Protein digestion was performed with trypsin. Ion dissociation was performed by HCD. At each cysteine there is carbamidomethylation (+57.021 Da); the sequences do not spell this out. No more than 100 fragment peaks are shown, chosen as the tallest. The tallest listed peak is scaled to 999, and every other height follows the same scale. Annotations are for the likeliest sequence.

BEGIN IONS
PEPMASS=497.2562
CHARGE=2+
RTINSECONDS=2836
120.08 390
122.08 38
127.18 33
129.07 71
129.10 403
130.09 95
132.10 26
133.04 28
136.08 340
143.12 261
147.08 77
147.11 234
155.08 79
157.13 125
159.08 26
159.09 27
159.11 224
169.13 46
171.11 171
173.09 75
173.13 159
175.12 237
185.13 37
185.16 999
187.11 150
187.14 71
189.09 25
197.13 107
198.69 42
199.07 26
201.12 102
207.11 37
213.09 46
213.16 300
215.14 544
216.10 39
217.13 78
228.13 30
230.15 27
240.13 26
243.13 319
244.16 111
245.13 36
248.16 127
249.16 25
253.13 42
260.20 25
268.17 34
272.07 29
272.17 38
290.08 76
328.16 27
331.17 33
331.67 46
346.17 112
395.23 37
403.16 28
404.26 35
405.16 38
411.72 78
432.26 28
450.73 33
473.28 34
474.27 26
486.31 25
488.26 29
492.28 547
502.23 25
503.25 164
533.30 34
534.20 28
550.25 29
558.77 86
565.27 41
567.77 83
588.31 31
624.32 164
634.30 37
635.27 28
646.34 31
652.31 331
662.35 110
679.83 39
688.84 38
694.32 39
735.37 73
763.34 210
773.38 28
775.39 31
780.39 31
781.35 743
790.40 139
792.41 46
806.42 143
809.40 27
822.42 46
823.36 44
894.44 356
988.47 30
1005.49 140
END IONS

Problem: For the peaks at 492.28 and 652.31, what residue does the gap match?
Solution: The gap is 160.03, which matches cysteine (C) with carbamidomethylation, residue mass 160.03.

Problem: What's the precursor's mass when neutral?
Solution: A neutral mass of 992.498 Da follows from (m/z − 1.00728) × 2.

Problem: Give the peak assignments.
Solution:
147.11	y1 +K
248.16	y2 +T
395.23	y3 +F
492.28	y4 +P
652.31	y5 +C
781.35	y6 +E
894.44	y7 +L
213.16	b2 +VL
129.10	y1-18
130.09	y1-17
230.15	y2-18
474.27	y4-18
634.30	y5-18
763.34	y6-18
185.16	a2
488.26	precursor-18^2+
328.16	internal PFT-18
346.17	internal PFT
403.16	internal LEC
405.16	internal CPF
534.20	internal ECPF
120.08	immonium F
133.04	immonium C(cam)

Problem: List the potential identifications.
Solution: VLECPFTK
Est. probability: 99%
Other contenders: none close
Apparently also in the isolation window: LELESQQEETKR/3 at m/z 497.26, with y1 175.12, b2 243.13, y3 404.26, y4 533.30, y5 662.35, y6 790.40, y8 1005.49